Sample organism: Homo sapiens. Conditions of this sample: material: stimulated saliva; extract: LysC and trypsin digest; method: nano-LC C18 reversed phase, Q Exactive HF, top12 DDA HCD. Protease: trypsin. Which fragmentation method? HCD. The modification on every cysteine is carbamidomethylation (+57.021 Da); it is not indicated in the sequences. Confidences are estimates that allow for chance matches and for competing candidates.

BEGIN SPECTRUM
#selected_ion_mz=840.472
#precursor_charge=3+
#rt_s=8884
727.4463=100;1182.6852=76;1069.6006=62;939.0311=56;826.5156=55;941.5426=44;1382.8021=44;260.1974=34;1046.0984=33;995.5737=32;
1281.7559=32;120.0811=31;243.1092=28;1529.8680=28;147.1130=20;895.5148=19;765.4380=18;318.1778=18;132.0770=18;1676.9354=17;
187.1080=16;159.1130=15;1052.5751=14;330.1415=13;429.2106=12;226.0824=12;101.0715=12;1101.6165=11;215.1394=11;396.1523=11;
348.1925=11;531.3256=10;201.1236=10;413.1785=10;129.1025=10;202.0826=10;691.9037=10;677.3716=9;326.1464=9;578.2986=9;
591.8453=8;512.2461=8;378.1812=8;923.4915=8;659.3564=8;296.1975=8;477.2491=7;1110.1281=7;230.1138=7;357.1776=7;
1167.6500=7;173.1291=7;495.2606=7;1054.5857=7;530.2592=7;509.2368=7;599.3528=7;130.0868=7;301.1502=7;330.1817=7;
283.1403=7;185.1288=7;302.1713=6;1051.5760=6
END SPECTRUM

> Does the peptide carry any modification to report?
No.

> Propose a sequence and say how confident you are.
{"VSNQTLSLFFTVLQDVPVRDLK": 0.99}

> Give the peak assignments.
- y(1), 147.1130
- y(2), 260.1974
- y(4), 531.3256
- y(6), 727.4463
- y(7), 826.5156
- y(8), 941.5426
- y(9), 1069.6006
- y(10), 1182.6852
- y(10)^2, 591.8453
- y(11), 1281.7559
- y(12), 1382.8021
- y(12)^2, 691.9037
- y(13), 1529.8680
- y(13)^2, 765.4380
- y(14), 1676.9354
- y(15)^2, 895.5148
- y(16)^2, 939.0311
- y(17)^2, 995.5737
- y(18)^2, 1046.0984
- y(19)^2, 1110.1281
- b(2), 187.1080
- b(3), 301.1502
- b(4), 429.2106
- b(5), 530.2592
- y(1)-H2O, 129.1025
- y(1)-NH3, 130.0868
- y(9)-NH3, 1052.5751
- y(19)-NH3^2, 1101.6165
- b(3)-H2O, 283.1403
- b(5)-H2O, 512.2461
- a(2), 159.1130
- internal-LS-CO, 173.1291
- internal-LS, 201.1236
- internal-SN, 202.0826
- internal-TL, 215.1394
- internal-QT, 230.1138
- internal-NQ, 243.1092
- internal-VPV, 296.1975
- internal-TLS, 302.1713
- internal-SNQ, 330.1415
- internal-SLF-H2O, 330.1817
- internal-SLF, 348.1925
- internal-LQD, 357.1776
- internal-SLFF, 495.2606
- immonium Q, 101.0715
- immonium F, 120.0811

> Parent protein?
Alpha-2-macroglobulin (A2M, P01023), residues 1422 to 1443.